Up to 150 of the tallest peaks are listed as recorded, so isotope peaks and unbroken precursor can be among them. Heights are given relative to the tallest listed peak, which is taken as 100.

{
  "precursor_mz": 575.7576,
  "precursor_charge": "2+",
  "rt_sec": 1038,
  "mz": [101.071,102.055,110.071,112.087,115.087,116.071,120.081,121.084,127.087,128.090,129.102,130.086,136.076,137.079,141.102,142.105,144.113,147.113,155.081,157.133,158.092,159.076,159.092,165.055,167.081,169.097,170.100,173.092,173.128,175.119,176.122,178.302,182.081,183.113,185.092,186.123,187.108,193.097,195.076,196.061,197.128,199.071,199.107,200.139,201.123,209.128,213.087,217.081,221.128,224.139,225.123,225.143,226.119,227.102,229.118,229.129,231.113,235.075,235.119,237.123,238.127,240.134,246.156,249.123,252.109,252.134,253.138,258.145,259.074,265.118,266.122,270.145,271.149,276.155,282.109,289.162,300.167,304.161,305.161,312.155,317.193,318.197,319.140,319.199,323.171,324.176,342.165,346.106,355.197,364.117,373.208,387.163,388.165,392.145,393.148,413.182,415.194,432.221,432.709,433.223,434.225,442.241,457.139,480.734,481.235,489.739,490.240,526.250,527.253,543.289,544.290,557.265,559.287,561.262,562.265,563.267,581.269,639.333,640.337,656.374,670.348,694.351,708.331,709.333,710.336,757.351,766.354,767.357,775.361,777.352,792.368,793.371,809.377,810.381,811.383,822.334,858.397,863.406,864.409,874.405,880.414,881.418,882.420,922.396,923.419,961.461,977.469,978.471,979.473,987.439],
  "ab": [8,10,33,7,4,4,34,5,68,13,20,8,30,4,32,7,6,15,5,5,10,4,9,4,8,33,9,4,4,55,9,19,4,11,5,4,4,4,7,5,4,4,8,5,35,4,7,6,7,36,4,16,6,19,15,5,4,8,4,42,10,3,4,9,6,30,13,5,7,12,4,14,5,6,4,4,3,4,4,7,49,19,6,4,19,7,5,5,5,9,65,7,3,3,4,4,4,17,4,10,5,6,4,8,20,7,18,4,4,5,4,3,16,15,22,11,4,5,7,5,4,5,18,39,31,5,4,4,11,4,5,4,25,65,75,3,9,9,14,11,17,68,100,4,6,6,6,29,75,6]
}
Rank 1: VEM[Oxidation]SEWPEK
Confidence: 90%
Alternative assignments: none close
PTMs: oxidation on M3
Formula: C50H75N11O18S
Cleavages seen: 6 of 8
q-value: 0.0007
Source protein: glutathione transferase (O3P69_018200, A0AAW0TIX1)
Species: Scylla paramamosain
Neutral mass: 1149.501 Da
Interpreted peaks: 102.055: Imm-E, 129.102: y1-H2O, 130.086: y1-NH3, 147.113: y1, 159.092: Imm-W, 201.123: a2, 229.118: b2, 258.145: y2-H2O, 276.155: y2, 312.155: b3-CH4SO, 355.197: y3-H2O, 373.208: y3, 559.287: y4, 757.351: y6-H2O, 775.361: y6, 858.397: y7-CH4SO, 922.396: y7, 987.439: y8-CH4SO

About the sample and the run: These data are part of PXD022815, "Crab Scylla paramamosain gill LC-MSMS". organism=Scylla paramamosain. Digestion: trypsin. Data were collected with HCD fragmentation on Orbitrap Fusion Lumos.